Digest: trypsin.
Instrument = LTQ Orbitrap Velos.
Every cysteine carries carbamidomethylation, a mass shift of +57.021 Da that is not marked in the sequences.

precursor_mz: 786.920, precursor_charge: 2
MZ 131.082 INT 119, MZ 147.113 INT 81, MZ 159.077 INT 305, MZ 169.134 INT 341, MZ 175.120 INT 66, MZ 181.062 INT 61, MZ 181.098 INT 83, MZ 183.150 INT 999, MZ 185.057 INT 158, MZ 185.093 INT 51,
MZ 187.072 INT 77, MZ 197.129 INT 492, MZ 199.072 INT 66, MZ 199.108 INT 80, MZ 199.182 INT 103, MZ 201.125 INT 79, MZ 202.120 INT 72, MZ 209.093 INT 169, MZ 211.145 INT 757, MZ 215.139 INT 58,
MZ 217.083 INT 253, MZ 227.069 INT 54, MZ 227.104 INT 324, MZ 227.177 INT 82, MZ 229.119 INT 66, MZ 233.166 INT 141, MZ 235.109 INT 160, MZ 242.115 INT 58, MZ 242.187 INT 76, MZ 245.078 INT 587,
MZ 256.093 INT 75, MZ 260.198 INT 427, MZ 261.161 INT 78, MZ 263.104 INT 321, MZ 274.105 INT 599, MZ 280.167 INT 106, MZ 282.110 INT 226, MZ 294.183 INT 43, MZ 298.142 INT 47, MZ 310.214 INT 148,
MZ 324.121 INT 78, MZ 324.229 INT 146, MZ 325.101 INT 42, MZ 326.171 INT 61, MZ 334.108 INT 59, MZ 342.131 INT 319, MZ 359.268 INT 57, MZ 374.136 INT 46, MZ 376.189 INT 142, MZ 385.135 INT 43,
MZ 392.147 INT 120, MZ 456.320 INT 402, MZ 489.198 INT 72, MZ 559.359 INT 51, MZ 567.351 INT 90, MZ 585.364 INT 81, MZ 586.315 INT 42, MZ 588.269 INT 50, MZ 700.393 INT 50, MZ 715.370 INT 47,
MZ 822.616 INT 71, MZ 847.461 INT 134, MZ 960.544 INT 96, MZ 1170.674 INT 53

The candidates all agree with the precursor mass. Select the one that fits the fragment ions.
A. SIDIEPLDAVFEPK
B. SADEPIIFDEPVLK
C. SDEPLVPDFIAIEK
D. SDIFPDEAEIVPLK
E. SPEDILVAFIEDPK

Selected: B, SADEPIIFDEPVLK. A count of matched b and y ions gives 2 for A, 11 for B, 1 for C, 3 for D and 2 for E.

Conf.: 0.99
Labelled peaks: 147.113 -> y1; 260.198 -> y2; 359.268 -> y3; 456.320 -> y4; 585.364 -> y5; 700.393 -> y6; 847.461 -> y7; 960.544 -> y8; 1170.674 -> y10; 159.077 -> b2; 274.105 -> b3; 242.187 -> y2-H2O; 567.351 -> y5-H2O; 256.093 -> b3-H2O; 385.135 -> b4-H2O; 131.082 -> a2; 310.214 -> internal PVL; 324.121 -> internal DEP-H2O; 324.229 -> internal PII; 326.171 -> internal EPV; 342.131 -> internal DEP; 374.136 -> internal FDE-H2O; 376.189 -> internal IFD; 392.147 -> internal FDE; 489.198 -> internal FDEP; 715.370 -> internal PIIFDE